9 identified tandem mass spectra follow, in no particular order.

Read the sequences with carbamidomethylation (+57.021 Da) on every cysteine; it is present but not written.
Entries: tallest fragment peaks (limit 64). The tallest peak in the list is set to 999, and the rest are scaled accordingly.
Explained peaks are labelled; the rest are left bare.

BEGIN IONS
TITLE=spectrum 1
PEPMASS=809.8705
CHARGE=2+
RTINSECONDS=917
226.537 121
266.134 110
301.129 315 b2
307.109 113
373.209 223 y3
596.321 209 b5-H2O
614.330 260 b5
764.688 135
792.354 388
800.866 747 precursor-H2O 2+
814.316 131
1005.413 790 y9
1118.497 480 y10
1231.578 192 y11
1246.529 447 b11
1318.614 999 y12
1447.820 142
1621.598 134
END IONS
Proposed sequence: YHSIISNSDNDPEK
Confidence: fairly confident
Modified residues: none
Calculated monoisotopic mass: 1617.7271 Da
Backbone bonds with an ion: 5 of 13
From protein: Catabolite control protein A (ccpA, P67655)

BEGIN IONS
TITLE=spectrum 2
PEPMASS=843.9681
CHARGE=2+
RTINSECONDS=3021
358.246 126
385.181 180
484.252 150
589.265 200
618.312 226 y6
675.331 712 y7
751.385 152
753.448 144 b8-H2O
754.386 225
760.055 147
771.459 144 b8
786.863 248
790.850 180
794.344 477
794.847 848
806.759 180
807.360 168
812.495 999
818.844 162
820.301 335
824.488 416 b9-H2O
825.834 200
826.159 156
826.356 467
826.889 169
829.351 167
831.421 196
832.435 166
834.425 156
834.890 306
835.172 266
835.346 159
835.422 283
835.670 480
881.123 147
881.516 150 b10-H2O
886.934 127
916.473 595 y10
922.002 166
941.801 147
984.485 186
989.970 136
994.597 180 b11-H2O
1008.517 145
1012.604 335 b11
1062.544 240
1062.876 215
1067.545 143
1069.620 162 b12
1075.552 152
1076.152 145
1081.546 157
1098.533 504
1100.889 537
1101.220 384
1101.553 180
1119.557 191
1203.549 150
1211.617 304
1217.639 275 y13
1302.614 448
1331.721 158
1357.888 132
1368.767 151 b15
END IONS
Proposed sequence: GSVLITSLAGLGDALDGK
Confidence: fairly confident
Modified residues: none
Calculated monoisotopic mass: 1685.9200 Da
Backbone bonds with an ion: 5 of 17
From protein: Carbamate kinase (arcC, U5NW08)

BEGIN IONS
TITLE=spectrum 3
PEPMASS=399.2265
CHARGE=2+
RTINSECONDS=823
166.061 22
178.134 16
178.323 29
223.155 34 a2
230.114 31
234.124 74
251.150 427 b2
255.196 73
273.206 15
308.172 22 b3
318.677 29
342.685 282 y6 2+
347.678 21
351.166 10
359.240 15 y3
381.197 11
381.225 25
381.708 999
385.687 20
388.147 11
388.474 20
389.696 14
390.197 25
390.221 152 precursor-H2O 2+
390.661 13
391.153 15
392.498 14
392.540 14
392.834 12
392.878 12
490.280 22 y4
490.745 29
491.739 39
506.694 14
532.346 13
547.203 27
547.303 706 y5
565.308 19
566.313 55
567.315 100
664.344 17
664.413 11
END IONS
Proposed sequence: LHGMALR
Confidence: fairly confident
Modified residues: none
Calculated monoisotopic mass: 796.4378 Da
Backbone bonds with an ion: 4 of 6
From protein: Glyceraldehyde-3-phosphate dehydrogenase 2 (gapA2, P64180)

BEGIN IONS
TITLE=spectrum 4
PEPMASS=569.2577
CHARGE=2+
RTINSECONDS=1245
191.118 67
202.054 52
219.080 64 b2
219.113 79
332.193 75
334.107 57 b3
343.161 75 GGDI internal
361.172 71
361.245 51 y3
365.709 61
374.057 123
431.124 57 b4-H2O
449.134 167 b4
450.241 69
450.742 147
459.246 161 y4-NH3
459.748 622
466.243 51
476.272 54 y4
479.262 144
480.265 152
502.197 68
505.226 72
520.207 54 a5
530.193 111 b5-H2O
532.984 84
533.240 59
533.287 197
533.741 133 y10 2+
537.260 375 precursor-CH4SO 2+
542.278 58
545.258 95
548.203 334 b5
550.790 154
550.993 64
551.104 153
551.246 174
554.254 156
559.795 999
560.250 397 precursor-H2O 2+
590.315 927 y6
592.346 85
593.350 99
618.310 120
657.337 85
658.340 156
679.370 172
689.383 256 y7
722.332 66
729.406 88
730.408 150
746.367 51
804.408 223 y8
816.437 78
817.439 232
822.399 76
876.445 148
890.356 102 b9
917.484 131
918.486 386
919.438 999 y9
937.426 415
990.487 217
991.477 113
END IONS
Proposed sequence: AM[Oxidation]DDVGGDITK
Confidence: confident
Modified residues: oxidation on M2
Calculated monoisotopic mass: 1136.5020 Da
Backbone bonds with an ion: 8 of 10
From protein: Aconitate hydratase A (acnA, P63433)

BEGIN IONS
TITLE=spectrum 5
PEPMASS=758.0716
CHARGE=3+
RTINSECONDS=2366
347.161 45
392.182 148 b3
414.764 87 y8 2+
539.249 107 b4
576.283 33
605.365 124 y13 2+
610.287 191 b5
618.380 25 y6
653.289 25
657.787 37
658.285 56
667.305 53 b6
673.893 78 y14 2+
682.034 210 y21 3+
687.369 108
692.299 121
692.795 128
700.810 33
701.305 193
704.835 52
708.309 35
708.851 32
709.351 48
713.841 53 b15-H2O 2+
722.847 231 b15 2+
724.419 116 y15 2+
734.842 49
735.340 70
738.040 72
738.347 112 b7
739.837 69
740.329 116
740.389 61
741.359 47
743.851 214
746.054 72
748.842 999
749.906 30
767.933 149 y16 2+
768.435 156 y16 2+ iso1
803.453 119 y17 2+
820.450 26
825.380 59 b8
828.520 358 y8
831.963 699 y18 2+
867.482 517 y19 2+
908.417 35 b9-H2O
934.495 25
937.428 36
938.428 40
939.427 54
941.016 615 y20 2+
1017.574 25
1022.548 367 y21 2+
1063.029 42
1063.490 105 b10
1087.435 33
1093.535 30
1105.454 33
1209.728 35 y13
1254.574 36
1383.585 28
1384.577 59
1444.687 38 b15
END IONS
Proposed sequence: DLYFAGASTHPGAGVPIVLTSAK
Confidence: confident
Modified residues: none
Calculated monoisotopic mass: 2271.1899 Da
Backbone bonds with an ion: 11 of 22
From protein: 4,4'-diapophytoene desaturase (4,4'-diaponeurosporene-forming) (crtN, Q99R76)

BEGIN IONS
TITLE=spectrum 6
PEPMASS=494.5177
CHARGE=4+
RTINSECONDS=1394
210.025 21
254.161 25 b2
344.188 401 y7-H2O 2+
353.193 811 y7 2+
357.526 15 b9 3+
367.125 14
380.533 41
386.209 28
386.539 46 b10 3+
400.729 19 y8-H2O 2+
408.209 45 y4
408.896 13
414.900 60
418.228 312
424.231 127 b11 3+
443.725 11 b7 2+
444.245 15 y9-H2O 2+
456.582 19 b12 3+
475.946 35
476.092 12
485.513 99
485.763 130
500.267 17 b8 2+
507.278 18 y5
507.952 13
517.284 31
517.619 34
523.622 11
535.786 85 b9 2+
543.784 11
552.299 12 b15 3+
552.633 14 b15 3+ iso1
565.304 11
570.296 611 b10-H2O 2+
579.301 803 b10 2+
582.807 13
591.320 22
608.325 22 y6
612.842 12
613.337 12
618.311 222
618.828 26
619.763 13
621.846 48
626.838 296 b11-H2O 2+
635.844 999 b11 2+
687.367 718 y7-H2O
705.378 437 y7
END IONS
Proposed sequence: RPKPDYELASIPTVSSSK
Confidence: confident
Modified residues: none
Calculated monoisotopic mass: 1974.0422 Da
Backbone bonds with an ion: 10 of 17
From protein: Pyruvate carboxylase (pycA, A0A0H3JRU9)

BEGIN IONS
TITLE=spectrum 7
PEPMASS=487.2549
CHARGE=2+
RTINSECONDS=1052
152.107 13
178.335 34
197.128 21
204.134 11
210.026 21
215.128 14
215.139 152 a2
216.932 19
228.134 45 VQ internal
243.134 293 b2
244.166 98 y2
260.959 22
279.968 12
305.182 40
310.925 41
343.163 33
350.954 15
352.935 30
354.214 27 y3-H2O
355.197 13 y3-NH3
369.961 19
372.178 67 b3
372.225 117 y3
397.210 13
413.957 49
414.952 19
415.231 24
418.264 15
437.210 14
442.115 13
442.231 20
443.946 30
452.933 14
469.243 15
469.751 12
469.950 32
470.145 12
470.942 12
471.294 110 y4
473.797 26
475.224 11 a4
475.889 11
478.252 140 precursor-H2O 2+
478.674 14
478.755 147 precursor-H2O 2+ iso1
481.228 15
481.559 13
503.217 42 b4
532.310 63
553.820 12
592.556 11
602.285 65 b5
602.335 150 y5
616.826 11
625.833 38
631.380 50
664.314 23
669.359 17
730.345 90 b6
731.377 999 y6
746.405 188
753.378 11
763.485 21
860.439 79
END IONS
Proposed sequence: LEEMVQPK
Confidence: confident
Modified residues: none
Calculated monoisotopic mass: 972.4950 Da
Backbone bonds with an ion: 5 of 7

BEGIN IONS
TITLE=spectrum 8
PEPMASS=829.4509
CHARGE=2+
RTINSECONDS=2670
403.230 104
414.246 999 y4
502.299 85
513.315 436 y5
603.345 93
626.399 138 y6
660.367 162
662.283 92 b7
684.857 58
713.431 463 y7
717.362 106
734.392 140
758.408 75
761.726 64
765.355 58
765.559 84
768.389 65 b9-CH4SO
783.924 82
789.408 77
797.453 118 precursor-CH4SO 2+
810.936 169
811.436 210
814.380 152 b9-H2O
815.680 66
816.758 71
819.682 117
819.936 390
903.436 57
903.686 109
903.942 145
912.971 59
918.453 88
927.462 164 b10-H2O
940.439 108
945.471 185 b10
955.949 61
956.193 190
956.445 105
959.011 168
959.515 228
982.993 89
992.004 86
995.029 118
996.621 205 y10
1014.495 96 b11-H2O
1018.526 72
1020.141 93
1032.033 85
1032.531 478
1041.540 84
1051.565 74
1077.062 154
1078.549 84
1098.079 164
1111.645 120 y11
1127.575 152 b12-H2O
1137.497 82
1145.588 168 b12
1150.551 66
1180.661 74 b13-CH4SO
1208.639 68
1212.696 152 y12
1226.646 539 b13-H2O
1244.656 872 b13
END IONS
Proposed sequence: AGLGM[Oxidation]TDGILSLVPAAR
Confidence: fairly confident
Modified residues: oxidation on M5
Calculated monoisotopic mass: 1656.8869 Da
Backbone bonds with an ion: 7 of 16
From protein: Uracil phosphoribosyltransferase (upp, P67395)

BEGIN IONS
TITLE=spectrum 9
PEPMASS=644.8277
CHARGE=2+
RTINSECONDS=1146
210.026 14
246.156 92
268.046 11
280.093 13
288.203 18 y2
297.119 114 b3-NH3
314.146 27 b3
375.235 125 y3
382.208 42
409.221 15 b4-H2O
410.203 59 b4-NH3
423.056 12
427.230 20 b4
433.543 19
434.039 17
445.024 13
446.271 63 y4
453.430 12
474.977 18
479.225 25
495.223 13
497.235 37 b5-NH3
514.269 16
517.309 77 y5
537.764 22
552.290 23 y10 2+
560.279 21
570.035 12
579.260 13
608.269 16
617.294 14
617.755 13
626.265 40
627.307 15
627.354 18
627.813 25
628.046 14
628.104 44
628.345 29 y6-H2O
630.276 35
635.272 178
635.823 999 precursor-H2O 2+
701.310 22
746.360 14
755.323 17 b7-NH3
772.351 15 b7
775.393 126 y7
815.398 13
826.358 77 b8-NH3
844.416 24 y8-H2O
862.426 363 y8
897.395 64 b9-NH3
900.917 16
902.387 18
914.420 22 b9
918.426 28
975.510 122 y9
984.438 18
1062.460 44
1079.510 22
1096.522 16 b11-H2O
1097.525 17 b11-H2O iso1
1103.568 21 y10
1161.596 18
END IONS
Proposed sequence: QGQISEEAASIR
Confidence: confident
Modified residues: none
Calculated monoisotopic mass: 1287.6419 Da
Backbone bonds with an ion: 8 of 11
From protein: Uncharacterized protein SAV1409 (SAV1409, Q99U78)

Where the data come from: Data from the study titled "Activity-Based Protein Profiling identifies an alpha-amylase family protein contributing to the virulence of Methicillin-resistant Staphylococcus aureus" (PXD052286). The sample originates from Staphylococcus aureus. The sample: strain: USA300 JE2; material: cells; medium: tryptic soy agar with 100 mM MgCl2; time: 24 h growth; extract: streptavidin enrichment of probe-labelled proteins. Enzymatic digestion was performed using trypsin. Instrument: LTQ Orbitrap; fragmentation: CID.